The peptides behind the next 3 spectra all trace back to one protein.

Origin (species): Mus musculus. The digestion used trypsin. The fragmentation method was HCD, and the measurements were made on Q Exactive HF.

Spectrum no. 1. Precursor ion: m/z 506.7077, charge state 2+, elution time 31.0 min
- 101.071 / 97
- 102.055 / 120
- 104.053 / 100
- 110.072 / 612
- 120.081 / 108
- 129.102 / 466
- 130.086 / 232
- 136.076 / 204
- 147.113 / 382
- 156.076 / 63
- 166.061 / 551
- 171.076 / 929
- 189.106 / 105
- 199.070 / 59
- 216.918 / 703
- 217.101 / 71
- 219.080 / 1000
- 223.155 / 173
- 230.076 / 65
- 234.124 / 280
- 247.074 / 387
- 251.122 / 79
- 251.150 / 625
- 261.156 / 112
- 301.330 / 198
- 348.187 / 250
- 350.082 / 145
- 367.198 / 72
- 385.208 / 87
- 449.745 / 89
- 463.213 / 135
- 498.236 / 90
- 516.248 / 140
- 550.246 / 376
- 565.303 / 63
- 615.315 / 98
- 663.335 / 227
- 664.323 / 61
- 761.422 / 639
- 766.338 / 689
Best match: DMCLSDSNK
Conf.: 99%
Lower-ranked matches: none in contention
Ions assigned: 104.053 is immonium M | 129.102 is y1-H2O | 130.086 is y1-NH3 | 147.113 is y1 | 219.080 is a2 | 247.074 is b2 | 261.156 is y2 | 348.187 is y3 | 350.082 is b3 | 463.213 is y4 | 550.246 is y5 | 663.335 is y6 | 766.338 is y7

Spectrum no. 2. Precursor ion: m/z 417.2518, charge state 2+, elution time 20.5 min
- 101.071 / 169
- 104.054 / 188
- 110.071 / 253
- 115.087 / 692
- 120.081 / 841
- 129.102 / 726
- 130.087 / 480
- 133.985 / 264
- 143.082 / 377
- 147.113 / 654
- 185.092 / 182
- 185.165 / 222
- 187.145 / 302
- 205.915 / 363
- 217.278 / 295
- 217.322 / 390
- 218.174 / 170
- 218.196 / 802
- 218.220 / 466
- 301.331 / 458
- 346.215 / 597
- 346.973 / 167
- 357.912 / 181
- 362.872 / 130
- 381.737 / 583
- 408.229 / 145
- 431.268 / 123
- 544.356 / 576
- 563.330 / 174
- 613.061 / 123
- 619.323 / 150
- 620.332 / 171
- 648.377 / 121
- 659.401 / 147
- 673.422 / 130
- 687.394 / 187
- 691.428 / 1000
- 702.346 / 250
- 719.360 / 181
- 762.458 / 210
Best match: AAFIRGAK
Conf.: 98%
Lower-ranked matches: none in contention
Ions assigned: 115.087 is a2 | 120.081 is immonium F | 129.102 is y1-H2O | 130.087 is y1-NH3 | 143.082 is b2 | 147.113 is y1 | 346.215 is y6^2+ | 381.737 is y7^2+ | 431.268 is y4 | 544.356 is y5 | 659.401 is a7 | 687.394 is b7 | 691.428 is y6 | 762.458 is y7

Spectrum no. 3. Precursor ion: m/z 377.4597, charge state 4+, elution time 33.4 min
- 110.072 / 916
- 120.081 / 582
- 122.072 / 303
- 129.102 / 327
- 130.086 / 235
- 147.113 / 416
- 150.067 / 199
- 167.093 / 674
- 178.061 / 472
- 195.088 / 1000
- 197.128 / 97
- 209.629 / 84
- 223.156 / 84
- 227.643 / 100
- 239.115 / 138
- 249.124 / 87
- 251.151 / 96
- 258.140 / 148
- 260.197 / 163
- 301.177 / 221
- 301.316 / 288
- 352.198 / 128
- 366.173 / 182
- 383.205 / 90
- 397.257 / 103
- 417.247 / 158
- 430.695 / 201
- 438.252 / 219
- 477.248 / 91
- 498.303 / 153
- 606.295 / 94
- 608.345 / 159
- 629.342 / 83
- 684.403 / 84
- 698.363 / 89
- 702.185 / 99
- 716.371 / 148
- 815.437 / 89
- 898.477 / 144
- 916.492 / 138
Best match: GHPERVFSVTHIK
Conf.: 99%
Lower-ranked matches: none in contention
Ions assigned: 110.072 is immonium H | 120.081 is immonium F | 129.102 is y1-H2O | 130.086 is y1-NH3 | 147.113 is y1 | 167.093 is a2 | 195.088 is b2 | 223.156 is internal HI-CO | 239.115 is internal TH | 251.151 is internal HI | 260.197 is y2 | 352.198 is internal THI | 383.205 is internal PER | 397.257 is y3 | 438.252 is y11^3+ | 498.303 is y4 | 608.345 is y10^2+ | 629.342 is internal PERVF | 684.403 is y6 | 716.371 is internal PERVFS

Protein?
Synaptic vesicle glycoprotein 2A (Sv2a, Q9JIS5).

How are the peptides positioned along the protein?
AAFIRGAK (9-16), DMCLSDSNK (196-204), GHPERVFSVTHIK (386-398).

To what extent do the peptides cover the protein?
The protein has 742 residues and they cover 30 of them (4%).